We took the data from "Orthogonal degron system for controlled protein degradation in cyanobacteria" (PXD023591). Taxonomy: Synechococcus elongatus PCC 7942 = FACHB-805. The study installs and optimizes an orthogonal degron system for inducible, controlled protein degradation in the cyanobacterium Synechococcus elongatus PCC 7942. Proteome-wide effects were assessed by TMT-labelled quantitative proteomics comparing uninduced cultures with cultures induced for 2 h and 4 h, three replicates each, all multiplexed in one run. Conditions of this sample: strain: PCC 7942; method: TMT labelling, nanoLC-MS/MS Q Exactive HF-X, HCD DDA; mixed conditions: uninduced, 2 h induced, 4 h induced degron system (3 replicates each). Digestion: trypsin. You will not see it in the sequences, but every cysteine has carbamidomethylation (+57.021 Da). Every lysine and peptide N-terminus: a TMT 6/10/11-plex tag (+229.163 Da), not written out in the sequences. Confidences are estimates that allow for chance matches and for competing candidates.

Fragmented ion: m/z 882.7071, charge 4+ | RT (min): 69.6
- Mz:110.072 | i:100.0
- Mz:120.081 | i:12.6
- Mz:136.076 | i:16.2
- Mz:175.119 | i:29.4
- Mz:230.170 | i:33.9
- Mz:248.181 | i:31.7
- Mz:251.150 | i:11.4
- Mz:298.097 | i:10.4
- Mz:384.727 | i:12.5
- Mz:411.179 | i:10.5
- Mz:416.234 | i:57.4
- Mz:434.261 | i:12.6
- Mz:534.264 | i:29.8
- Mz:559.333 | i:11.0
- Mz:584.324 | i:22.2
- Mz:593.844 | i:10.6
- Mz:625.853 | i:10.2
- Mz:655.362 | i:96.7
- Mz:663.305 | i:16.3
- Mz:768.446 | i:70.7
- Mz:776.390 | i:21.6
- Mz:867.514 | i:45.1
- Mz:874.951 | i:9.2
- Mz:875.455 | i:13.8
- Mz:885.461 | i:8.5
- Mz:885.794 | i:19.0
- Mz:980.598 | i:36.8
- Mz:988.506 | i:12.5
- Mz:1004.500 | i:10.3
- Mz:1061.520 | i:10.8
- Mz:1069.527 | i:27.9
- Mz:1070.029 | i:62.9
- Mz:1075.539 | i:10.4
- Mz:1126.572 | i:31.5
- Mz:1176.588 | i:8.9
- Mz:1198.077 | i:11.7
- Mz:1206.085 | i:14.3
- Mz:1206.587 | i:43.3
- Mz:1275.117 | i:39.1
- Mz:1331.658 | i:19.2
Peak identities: H immonium = 110.072 | b5 = 655.362 | b6 = 768.446 | y19++ iso1 = 1070.029 | b2 = 416.234 | b7 = 867.514 | b8 = 980.598 | whole tag = 230.170 | y5 = 534.264 | y1 = 175.119 | y19++ = 1069.527 | b4 = 584.324 | y7 = 776.390 | y6 = 663.305 | y21++ = 1206.085 | y8 = 875.455 | int. LH = 251.150 | b9++ = 559.333 | int. LHC = 411.179 | int. HC = 298.097 | y10 = 1075.539 | y9 = 1004.500 | y11 = 1176.588
Candidate: ADPAAIVLHCLPAHREEEITAEVLEGSQSR
Confidence: very high, 99%
Could also be: none close
Modified residues: only the fixed ones
Elemental formula: C148[13C]4H248N43[15N]O50S
Backbone bonds with an ion: 16 of 29
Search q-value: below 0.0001
From protein: Ornithine carbamoyltransferase (argF, Q935Y4)
Observed mass: 3526.799 Da
Residues whose order the peaks leave open: A1-D2, P3-A4, C10-L11, P12-I19, G26-S29